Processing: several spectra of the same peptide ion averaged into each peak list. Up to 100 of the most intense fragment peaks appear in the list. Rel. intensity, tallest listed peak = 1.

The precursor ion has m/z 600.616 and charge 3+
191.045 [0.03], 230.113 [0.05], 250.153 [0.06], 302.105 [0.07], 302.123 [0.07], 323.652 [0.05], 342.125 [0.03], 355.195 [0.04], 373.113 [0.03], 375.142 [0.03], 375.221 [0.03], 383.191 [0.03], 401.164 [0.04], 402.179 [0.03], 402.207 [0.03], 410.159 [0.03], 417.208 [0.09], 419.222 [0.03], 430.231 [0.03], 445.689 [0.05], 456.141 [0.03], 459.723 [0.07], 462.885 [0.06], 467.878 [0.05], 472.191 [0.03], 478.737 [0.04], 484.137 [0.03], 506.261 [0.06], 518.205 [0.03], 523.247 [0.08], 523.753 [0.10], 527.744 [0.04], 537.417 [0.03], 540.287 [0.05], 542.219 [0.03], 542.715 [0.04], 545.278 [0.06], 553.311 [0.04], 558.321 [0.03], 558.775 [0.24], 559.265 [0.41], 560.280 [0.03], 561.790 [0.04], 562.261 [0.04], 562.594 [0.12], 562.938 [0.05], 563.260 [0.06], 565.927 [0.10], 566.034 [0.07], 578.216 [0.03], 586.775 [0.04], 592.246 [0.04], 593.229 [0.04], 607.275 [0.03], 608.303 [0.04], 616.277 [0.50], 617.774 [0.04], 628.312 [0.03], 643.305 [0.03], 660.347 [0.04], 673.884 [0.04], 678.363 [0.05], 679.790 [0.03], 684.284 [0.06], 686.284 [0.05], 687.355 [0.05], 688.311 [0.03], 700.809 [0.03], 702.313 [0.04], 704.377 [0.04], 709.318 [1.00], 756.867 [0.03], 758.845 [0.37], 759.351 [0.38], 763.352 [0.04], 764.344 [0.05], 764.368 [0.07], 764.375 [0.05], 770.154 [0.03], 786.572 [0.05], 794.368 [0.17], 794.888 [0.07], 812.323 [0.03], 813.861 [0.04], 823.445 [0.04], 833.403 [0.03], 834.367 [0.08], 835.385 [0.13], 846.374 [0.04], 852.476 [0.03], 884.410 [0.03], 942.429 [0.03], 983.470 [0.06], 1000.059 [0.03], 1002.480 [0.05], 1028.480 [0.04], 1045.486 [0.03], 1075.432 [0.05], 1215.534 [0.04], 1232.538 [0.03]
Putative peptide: DPAVWDAPDEFRPER (prob. 0.99)
Modified residues: none
Matched intensity: 48%
Bond coverage: 9 of 14
Order not fixed by the main ion series: P8-D9, F11-R15
Assignments: 704.377 y5, 833.403 y6, 417.208 y6^2, 1045.486 y8, 523.247 y8^2, 558.775 y9^2, 616.277 y10^2, 709.318 y11^2, 758.845 y12^2, 794.368 y13^2, 562.261 y14^3, 383.191 b4, 684.284 b6, 540.287 y4-NH3, 687.355 y5-NH3, 1028.480 y8-NH3, 607.275 y10-H2O^2, 700.809 y11-NH3^2, 834.367 b8-H2O, 355.195 a4, 342.125 PDE internal, 523.753 y8^2+i, 759.351 y12^2+i

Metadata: The sample was prepared from Zea mays. Dissociation method: CID.